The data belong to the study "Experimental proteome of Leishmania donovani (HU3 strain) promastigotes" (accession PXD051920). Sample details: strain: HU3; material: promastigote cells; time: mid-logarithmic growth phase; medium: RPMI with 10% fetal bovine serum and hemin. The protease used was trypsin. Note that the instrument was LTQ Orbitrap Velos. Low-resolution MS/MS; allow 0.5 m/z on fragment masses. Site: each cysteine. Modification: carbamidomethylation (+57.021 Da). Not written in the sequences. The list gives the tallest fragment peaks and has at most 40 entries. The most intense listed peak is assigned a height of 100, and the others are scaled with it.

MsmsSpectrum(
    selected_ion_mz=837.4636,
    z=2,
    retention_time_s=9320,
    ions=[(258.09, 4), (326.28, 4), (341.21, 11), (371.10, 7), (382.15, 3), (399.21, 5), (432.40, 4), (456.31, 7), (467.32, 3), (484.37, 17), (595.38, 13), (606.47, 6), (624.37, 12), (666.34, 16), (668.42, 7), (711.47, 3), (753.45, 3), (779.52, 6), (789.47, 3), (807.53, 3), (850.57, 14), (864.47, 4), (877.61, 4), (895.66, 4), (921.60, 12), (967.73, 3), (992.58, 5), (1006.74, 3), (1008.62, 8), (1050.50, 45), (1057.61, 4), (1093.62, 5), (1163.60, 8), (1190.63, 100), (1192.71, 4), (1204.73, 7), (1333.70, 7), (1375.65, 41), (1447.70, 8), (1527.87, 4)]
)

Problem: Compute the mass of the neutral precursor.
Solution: From (m/z − 1.00728) × 2 we get 1672.913 Da.

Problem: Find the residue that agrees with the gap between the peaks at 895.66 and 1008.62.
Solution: Measured gap 112.96 versus residue mass 113.08: a match to leucine or isoleucine (L/I).

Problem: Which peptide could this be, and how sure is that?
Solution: IINEPTRAIAYGLDK [highly likely]

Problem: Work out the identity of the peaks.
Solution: b3 341.21, y4 432.40, y5 595.38, y6 666.34, b6 668.42, y7 779.52, b7-NH3 807.53, y8 850.57, b8-H2O 877.61, b8 895.66, y9 1006.74, b9 1008.62, y11 1204.73, y12 1333.70, y13 1447.70, b14 1527.87

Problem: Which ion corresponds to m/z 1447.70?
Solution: That's y13 at m/z 1447.70, in other words the last 13 residues (NEPTRAIAYGLDK), charge 1+.

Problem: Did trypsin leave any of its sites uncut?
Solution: 1; cleavage was missed after R7.